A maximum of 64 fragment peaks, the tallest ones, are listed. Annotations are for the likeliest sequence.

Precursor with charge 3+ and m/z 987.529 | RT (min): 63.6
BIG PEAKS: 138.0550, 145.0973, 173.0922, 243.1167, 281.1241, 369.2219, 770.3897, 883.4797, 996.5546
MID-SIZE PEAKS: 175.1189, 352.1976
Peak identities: 175.1189: y1 +R | 369.2219: y3 +PP | 770.3897: y6 +SWQ | 883.4797: y7 +I | 996.5546: y8 +L | 173.0922: b2 +TA | 352.1976: y3-NH3 | 145.0973: a2
Sequence: TAIDAPSNLHFLATTPNSLLISWQPPR [60%]; other [40%]
Measured neutral mass: 2959.565 Da

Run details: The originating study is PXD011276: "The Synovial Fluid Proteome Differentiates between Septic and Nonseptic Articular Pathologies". The sample was sourced from Equus caballus. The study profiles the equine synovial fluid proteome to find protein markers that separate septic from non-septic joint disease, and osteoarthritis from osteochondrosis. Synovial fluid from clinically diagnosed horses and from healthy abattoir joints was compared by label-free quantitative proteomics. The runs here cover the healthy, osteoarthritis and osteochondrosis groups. Experimental condition: material: synovial fluid; health: osteoarthritis; extract: ProteoMiner low-abundance protein enrichment, on-bead tryptic digest. The protein sample was treated with trypsin for digestion. Analysis was carried out on Q Exactive.